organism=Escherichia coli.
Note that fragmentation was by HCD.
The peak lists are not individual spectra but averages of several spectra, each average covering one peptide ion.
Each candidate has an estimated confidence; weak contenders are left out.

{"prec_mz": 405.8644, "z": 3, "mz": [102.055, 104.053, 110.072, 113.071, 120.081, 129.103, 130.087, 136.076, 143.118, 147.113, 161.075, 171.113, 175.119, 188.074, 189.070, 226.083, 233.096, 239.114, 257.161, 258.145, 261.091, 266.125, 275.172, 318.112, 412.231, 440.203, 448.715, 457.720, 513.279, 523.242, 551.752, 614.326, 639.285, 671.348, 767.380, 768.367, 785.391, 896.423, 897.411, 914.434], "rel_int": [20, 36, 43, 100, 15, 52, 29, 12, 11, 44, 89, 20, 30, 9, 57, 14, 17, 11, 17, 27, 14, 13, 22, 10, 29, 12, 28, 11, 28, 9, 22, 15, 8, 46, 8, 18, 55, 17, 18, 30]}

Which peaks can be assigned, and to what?
102.055 is Imm-E | 104.053 is Imm-M | 110.072 is Imm-H | 129.103 is y1-H2O | 130.087 is y1-NH3 | 143.118 is a2 | 147.113 is y1 | 161.075 is int. GM-CO | 171.113 is b2 | 189.070 is int. GM | 233.096 is int. ME-CO | 239.114 is int. TH | 257.161 is y2-H2O | 258.145 is y2-NH3 | 261.091 is int. ME | 266.125 is int. HQ | 275.172 is y2 | 318.112 is int. GME | 412.231 is y3 | 448.715 is y8-H2O(2+) | 457.720 is y8(2+) | 513.279 is y4 | 523.242 is y9(2+) | 551.752 is y10(2+) | 614.326 is y5 | 671.348 is y6 | 767.380 is y7-H2O | 768.367 is y7-NH3 | 785.391 is y7 | 896.423 is y8-H2O | 897.411 is y8-NH3 | 914.434 is y8

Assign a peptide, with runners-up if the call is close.
IGMENGTTHQK
Match probability: 0.99
Other candidates: none

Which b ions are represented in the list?
b2.

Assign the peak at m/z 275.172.
The ion at m/z 275.172 is y2, corresponding to the last 2 residues (QK), charge 1+.

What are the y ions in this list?
y1, y2, y3, y4, y5, y6, y7, y8, y9 and y10.

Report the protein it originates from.
ABC transporter arginine-binding protein 1 (artJ, P30860), residues 129 to 139.